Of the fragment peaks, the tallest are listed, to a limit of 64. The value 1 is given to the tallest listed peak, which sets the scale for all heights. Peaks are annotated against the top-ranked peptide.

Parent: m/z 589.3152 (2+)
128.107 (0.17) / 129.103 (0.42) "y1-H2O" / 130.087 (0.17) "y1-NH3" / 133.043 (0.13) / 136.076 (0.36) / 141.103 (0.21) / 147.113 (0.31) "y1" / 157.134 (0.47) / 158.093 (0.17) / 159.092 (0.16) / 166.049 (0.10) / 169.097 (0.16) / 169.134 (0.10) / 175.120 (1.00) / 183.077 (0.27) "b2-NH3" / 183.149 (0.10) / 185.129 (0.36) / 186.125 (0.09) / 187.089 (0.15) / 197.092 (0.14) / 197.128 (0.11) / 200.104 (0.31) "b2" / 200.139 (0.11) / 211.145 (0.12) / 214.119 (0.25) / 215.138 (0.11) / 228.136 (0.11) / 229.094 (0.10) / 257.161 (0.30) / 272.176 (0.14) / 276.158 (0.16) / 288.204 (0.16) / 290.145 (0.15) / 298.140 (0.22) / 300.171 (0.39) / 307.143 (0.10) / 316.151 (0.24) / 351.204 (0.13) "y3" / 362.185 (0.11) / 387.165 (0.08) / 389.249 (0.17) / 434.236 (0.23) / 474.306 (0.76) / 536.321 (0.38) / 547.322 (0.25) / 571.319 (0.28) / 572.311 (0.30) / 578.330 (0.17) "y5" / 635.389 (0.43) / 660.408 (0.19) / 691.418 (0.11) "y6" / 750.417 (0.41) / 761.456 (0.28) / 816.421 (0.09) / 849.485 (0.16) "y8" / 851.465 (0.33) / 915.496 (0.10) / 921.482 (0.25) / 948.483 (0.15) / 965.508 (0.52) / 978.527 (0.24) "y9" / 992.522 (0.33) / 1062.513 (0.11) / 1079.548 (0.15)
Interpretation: AQESAINLGFK
Confidence in the match: 0.90
PTMs: none
Formula: C52H84N14O17
Monoisotopic mass: 1176.6139 Da
Precursor error: +1.7 ppm
Explained intensity: 15%
Bond coverage: 6 of 10
Source protein: Rhodanese domain-containing protein (A0A8R1WN73)
Location: 144-154
Protein's organism: Bombyx mori
Residues whose order the peaks leave open: A1-Q2, S4-A5, N7-L8, G9-F10

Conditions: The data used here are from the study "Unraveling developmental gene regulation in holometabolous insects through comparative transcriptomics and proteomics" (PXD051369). Biological source: Bombyx mori. Sample details: material: whole animal; time: pupa, day 3 post-pupation; stage: pupa. Protease used: trypsin. Measured on Orbitrap Exploris 480 (HCD).